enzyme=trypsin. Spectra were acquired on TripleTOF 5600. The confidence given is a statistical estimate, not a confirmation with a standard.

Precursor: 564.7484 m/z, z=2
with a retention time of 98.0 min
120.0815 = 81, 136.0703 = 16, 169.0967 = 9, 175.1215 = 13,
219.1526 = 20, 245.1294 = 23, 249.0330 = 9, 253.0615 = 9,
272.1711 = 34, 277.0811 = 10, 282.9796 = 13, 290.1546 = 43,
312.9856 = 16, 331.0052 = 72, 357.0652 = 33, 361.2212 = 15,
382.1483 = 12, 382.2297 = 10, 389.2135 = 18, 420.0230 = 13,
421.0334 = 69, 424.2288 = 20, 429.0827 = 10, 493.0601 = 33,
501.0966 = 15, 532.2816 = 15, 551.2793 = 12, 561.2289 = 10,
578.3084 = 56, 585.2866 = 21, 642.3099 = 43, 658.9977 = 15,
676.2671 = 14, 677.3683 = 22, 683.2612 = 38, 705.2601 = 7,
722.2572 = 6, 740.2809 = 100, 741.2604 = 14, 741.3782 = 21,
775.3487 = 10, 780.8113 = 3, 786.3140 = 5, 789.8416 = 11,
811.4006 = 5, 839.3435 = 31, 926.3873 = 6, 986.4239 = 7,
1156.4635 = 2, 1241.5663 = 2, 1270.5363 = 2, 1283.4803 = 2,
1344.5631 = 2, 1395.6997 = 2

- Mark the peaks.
  y1 +R 175.12
y2 +P 272.17
y5 +PM(ox)S(ph) 683.26
y6 +G 740.28
y7 +V 839.34
y8 +F 986.42
b3 +AAF 290.15
b4 +V 389.21
y5-H3PO4 585.29
y6-H3PO4 642.31
y6-H2O 722.26
y7-H3PO4 741.38
y7-CH4SO 775.35
F immonium 120.08

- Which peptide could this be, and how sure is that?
  AAFVGPM(ox)S(ph)PR [99%]

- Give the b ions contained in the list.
  b3 and b4.

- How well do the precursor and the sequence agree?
  m/z calculated: 564.7490. Resulting error: -1.1 ppm.